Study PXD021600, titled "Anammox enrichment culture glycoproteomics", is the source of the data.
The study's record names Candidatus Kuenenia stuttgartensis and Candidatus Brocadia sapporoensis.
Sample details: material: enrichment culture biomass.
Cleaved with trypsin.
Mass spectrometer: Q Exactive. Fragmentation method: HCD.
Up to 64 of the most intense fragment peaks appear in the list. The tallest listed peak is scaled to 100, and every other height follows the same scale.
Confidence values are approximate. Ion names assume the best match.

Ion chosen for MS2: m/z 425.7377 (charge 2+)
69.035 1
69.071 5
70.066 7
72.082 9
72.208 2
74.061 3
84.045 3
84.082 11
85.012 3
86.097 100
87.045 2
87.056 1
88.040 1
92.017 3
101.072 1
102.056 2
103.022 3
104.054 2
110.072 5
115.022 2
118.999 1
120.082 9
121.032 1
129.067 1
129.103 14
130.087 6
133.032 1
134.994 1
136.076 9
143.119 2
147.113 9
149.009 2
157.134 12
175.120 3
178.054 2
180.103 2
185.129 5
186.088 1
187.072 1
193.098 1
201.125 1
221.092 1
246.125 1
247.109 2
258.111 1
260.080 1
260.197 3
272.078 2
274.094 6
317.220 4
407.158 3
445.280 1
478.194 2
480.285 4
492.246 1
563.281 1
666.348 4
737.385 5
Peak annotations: y1 +K 147.113, y2 +I 260.197, y3 +G 317.220, y4 +Y 480.285, y6 +GE 666.348, y7 +A 737.385, b2 +IA 185.129, y1-H2O 129.103, y1-NH3 130.087, a2 157.134, int. AG-CO 101.072, int. AG 129.067, int. GE 187.072, int. YG-CO 193.098, int. YG 221.092, int. AGE 258.111, int. GEYG 407.158, imm E-H2O 84.045, imm K-NH3 84.082, imm L/I 86.097, imm E 102.056, imm Y 136.076
Proposed peptides:
#1 IAGEYGIK 99%
Mods: none
Molecular formula: C39H63N9O12
Precursor mass error: +1.4 ppm
Bond coverage: 6 of 7
Protein's organism: Kuenenia stuttgartiensis
Order taken from the database: G3-E4